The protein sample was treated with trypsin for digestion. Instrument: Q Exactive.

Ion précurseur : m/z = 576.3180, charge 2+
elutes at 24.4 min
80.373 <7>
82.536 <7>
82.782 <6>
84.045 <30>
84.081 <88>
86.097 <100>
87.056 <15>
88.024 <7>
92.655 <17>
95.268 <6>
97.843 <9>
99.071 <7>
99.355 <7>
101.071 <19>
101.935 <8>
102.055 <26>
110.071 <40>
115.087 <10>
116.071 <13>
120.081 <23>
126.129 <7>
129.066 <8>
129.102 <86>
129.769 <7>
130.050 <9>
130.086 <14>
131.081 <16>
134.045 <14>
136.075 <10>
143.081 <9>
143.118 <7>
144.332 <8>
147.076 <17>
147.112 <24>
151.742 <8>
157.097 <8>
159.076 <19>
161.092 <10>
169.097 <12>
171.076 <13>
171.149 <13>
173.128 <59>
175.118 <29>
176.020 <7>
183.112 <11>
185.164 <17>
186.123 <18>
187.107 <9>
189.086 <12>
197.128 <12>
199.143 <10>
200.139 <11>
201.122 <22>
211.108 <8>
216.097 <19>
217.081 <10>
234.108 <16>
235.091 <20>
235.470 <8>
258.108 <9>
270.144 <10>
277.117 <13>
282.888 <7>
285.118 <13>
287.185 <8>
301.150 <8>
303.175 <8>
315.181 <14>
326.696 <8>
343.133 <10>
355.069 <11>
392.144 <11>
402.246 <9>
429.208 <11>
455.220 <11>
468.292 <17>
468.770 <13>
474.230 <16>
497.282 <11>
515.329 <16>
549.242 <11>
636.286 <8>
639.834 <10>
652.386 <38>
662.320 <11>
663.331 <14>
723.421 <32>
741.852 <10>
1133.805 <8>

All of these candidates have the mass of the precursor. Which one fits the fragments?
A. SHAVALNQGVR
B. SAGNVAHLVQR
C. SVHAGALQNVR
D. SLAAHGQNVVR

It is B, SAGNVAHLVQR.

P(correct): 99%
Identified fragments:
86.097 immonium L/I
110.071 immonium H
652.386 y5
723.421 y6
84.045 immonium Q-NH3
175.118 y1
101.071 immonium Q
159.076 b2
216.097 b3
515.329 y4
131.081 a2
87.056 immonium N
468.770 y8++
497.282 y9++
429.208 b5
402.246 y3
303.175 y2
326.696 y5++